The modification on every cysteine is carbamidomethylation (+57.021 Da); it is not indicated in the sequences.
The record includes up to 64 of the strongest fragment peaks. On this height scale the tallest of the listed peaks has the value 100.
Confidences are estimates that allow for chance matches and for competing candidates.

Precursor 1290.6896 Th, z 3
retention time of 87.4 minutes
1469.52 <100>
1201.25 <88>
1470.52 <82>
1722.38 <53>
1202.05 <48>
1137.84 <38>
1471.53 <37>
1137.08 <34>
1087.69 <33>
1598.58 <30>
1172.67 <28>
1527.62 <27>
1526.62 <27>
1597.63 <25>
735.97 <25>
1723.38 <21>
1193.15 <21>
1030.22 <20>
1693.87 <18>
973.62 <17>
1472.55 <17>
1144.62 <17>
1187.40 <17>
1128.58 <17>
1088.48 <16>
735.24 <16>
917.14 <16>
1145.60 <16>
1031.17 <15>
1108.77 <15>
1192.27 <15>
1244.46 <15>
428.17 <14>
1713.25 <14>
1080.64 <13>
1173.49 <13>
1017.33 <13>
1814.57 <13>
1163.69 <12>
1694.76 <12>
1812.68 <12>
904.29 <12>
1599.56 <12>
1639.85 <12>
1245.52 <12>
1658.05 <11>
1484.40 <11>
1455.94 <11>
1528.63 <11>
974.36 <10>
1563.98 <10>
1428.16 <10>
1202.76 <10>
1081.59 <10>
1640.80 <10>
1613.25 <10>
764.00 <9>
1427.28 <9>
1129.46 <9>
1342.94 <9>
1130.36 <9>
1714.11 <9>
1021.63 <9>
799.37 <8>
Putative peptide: unassigned
Observed mass: 3869.047 Da

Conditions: Proteins were digested with trypsin. Peptide fragmentation: CID. MS2 resolution: low (0.5 m/z tolerance).